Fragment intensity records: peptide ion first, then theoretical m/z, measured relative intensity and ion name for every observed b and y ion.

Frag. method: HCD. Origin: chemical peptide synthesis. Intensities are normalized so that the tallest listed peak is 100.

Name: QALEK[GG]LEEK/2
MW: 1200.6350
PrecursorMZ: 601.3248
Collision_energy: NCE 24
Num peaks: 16
147.113 34 y1
200.103 41 b2
276.155 56 y2
313.187 29 b3
405.198 42 y3
442.230 11 b4
445.235 22 y6(2+)
501.777 42 y7(2+)
518.282 58 y4
537.295 8 y8(2+)
684.367 7 b5
760.420 100 y5
889.463 85 y6
926.494 10 b7
1002.547 100 y7
1073.584 16 y8

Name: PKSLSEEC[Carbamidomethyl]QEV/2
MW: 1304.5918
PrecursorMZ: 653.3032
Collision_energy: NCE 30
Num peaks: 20
118.086 22 y1
226.155 47 b2
247.129 15 y2
313.187 12 b3
375.187 14 y3
386.198 7 b7(2+)
426.271 27 b4
466.213 20 b8(2+)
513.303 18 b5
530.242 55 b9(2+)
535.218 18 y4
594.764 100 b10(2+)
642.346 38 b6
664.261 7 y5
771.388 62 b7
880.335 7 y7
931.419 51 b8
1059.478 75 b9
1188.520 24 b10
1208.546 7 y10

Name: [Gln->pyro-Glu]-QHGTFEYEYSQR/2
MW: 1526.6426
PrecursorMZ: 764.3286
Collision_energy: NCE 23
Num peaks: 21
175.119 16 y1
249.098 93 b2
303.178 11 y2
306.120 36 b3
390.210 43 y3
407.167 84 b4
553.273 55 y4
554.236 41 b5
682.315 60 y5
683.278 84 b6
708.813 4 y11(2+)
845.379 100 y6
846.342 44 b7
974.421 93 y7
975.384 55 b8
1121.490 76 y8
1138.448 17 b9
1222.537 21 y9
1225.480 3 b10
1279.559 63 y10
1353.538 4 b11

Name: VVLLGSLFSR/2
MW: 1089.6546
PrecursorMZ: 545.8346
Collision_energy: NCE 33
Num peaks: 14
175.119 3 y1
199.144 56 b2
262.151 2 y2
312.228 25 b3
390.224 1 y7(2+)
409.219 5 y3
425.312 1 b4
446.766 2 y8(2+)
522.303 5 y4
609.336 11 y5
666.357 100 y6
779.441 61 y7
892.525 88 y8
991.594 6 y9

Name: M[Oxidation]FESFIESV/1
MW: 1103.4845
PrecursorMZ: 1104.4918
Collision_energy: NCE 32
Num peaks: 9
118.086 2 y1
205.118 3 y2
295.111 100 b2
334.161 4 y3
424.154 87 b3
511.186 35 b4
658.254 19 b5
771.338 9 b6
900.381 2 b7

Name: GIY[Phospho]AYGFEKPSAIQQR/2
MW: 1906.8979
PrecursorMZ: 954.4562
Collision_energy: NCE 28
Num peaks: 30
171.113 1 b2
175.119 8 y1
303.178 5 y2
414.142 26 b3
431.236 14 y3
485.180 35 b4
544.320 7 y4
602.328 1 y10(2+)
615.357 4 y5
630.838 11 y11(2+)
648.243 10 b5
702.389 4 y6
705.264 7 b6
712.370 15 y12(2+)
747.889 22 y13(2+)
799.442 100 y7
852.333 9 b7
869.403 23 y14(2+)
925.945 3 y15(2+)
927.537 32 y8
981.375 10 b8
1056.580 24 y9
1109.470 7 b9
1203.648 15 y10
1260.670 50 y11
1423.733 15 y12
1477.676 5 b13
1494.770 5 y13
1605.735 1 b14
1733.793 3 b15

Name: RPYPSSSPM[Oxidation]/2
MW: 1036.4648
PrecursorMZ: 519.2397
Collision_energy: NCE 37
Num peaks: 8
166.053 22 y1
254.161 9 b2
263.106 100 y2
350.138 4 y3
417.224 9 b3
601.309 10 b5
688.341 7 b6
775.373 29 b7

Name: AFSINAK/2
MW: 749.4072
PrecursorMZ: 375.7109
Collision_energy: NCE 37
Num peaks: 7
147.113 61 y1
218.150 87 y2
219.113 15 b2
332.193 100 y3
445.277 20 y4
532.309 65 y5
679.377 7 y6

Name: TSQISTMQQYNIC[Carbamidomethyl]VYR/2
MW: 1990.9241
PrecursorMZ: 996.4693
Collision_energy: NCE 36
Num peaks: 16
175.119 43 y1
189.087 21 b2
317.146 64 b3
338.182 43 y2
430.230 33 b4
437.251 18 y3
597.281 87 y4
710.365 34 y5
824.408 65 y6
987.472 90 y7
1115.530 83 y8
1243.589 100 y9
1374.629 60 y10
1475.677 34 y11
1562.709 73 y12
1675.793 7 y13

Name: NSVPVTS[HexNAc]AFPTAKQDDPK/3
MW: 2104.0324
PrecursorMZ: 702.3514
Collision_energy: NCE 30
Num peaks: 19
147.113 2 y1
202.082 25 b2
244.166 73 y2
301.151 44 b3
359.193 3 y3
573.793 2 y10(2+)
602.278 3 y5
609.312 1 y11(2+)
730.373 2 y6
801.410 100 y7
804.891 3 y13(2+)
902.458 2 y8
902.952 15 y15(2+)
952.486 4 y16(2+)
999.511 25 y9
1146.579 9 y10
1203.589 4 b10
1217.616 3 y11
1304.637 4 b11